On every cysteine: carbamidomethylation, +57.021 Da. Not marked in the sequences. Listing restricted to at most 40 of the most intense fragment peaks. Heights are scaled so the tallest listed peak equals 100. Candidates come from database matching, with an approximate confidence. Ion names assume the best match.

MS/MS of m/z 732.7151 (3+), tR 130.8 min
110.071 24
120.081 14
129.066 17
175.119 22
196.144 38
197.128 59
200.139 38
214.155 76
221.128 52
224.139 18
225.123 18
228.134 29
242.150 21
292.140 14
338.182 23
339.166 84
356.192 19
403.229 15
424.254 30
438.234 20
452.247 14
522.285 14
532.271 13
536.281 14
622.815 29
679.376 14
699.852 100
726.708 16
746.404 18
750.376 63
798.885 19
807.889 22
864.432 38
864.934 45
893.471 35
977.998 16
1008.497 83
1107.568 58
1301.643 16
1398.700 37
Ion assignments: Imm-H (110.07), Imm-F (120.08), y1 (175.12), IN-CO internal (200.14), a2 (214.16), b2-H2O (224.14), b2-NH3 (225.12), IN internal (228.13), b2 (242.15), PGH internal (292.14), b3-H2O (338.18), b3-NH3 (339.17), b3 (356.19), y3 (403.23), y7-H2O++ (438.23), b4-NH3 (452.25), y4 (532.27), b10-H2O++ (536.28), y10++ (622.82), b6-H2O (679.38), y12++ (699.85), precursor-H2O+++ (726.71), y6 (746.40), y13++ (750.38), y14-H2O++ (798.89), y14++ (807.89), y15++ (864.43), y15++ 13C (864.93), y7 (893.47), y17++ (978.00), y8 (1008.50), y9 (1107.57), y11 (1301.64), y12 (1398.70)
Sequences that fit:
1. QINIIDTPGHVDFTIEVER | 80%
2. QINLIDTPGHVDFTIEVER | 20%
The sequence fits with Ile and with Leu.
Measured neutral mass: 2195.123 Da

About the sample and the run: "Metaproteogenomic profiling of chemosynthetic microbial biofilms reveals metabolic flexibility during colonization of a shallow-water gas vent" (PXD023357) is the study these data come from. The sample: organism: microbial mat metagenome (Epsilon- and Gammaproteobacteria); material: filamentous microbial biofilm; setting: shallow-water marine gas vent, about 3 m depth; extract: total protein, Laemmli buffer and urea, in-gel trypsin digest; method: label-free nanoLC-MS/MS, C18, Q Exactive HF, data-dependent acquisition. Proteins were proteolysed with trypsin.